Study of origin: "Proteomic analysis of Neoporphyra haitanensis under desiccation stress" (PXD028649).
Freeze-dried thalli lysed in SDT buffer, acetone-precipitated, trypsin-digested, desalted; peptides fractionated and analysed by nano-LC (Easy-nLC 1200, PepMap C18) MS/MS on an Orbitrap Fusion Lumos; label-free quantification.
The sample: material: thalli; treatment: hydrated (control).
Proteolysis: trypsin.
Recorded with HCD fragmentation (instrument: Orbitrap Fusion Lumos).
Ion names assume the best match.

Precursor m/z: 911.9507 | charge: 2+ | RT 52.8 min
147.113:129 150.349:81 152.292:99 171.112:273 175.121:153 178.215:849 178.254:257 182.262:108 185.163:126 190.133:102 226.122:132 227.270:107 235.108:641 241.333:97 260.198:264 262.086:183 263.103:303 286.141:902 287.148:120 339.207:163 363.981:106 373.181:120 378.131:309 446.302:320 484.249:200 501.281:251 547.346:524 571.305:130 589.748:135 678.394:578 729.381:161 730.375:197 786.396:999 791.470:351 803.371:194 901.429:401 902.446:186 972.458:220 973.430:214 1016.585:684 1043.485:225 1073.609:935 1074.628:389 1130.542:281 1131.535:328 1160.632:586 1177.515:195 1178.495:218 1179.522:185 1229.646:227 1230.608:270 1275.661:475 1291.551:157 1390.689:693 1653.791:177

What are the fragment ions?
y1 147.113; b2 171.112; internal PQ 226.122; internal DF-CO 235.108; y2 260.198; internal DF 263.103; b3 286.141; internal DFD 378.131; y4 446.302; y5 547.346; y6 678.394; y7 791.470; y9 1016.585; y10 1073.609; y11 1160.632; y12 1275.661; y13 1390.689

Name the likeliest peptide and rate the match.
GIDFDDSGPQLMTSVIK
Probability correct: 99%
Alternatives: none found

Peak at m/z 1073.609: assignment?
The ion y10 gives the peak at m/z 1073.609; it corresponds to the last 10 residues (GPQLMTSVIK), charge 1+.

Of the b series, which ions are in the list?
b2 and b3.